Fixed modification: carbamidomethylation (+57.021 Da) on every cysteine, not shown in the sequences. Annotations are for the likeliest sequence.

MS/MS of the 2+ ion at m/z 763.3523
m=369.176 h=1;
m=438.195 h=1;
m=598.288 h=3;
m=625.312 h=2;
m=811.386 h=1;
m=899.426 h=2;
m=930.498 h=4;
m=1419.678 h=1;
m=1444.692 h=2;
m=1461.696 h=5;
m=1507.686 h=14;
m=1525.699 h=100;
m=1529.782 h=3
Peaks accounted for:
811.386 y7
625.312 y10++ +HK(+86.04)S
369.176 y6-NH3++
1525.699 precursor
Top candidate: EM(+15.99)HK(+86.04)SGYLSSER (confidence 35%)
Neutral mass: 1524.690 Da

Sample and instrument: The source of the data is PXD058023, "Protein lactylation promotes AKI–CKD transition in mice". The sample comes from Mus musculus. Kidney tissue ground in liquid nitrogen and lysed in 8 M urea with deacetylase inhibitors (NAM, TSA). Proteins reduced with DTT, alkylated with iodoacetamide and digested with trypsin. Lactyl-lysine peptides enriched, analysed by LC-MS/MS on a timsTOF Pro. The sample: material: kidney. The protein sample was treated with trypsin for digestion. Instrument of acquisition: timsTOF Pro. Fragment peaks have been charge-reduced to 1+ wherever their charge could be determined.